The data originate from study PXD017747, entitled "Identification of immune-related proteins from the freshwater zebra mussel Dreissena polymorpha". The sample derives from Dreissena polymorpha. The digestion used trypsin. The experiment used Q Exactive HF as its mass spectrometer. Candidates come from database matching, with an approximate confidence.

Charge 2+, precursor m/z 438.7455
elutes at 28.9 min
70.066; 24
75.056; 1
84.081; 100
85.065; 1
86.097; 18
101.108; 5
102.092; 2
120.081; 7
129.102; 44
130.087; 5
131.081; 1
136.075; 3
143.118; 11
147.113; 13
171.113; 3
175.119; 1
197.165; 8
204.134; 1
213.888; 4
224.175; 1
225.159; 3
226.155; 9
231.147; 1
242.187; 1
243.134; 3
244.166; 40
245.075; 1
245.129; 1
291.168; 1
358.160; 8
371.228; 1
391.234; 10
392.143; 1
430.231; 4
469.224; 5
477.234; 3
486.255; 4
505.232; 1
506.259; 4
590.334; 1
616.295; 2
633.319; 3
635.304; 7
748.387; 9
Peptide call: KLEDFPK (confidence 99%)
Modifications: none
Molecular formula: C41H65N9O12
Calculated monoisotopic mass: 875.4753 Da
Error: +1.3 ppm
Explained intensity: 89%
Bonds covered: 6 of 6
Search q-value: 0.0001
Measured neutral mass: 875.476 Da
Residues the ladder does not order: none
Marked peaks:
70.066  imm. P
84.081  imm. K-NH3
86.097  imm. L/I
101.108  a1
120.081  imm. F
129.102  y1-H2O
130.087  y1-NH3
147.113  y1
224.175  b2-H2O
225.159  b2-NH3
226.155  y2-H2O
242.187  b2
243.134  int. LE
244.166  y2
245.075  int. ED
245.129  int. FP
358.160  int. LED
371.228  b3
391.234  y3
392.143  int. EDF
430.231  parent-NH3++
469.224  b4-NH3
486.255  b4
505.232  int. LEDF
506.259  y4
616.295  b5-NH3
633.319  b5
635.304  y5
748.387  y6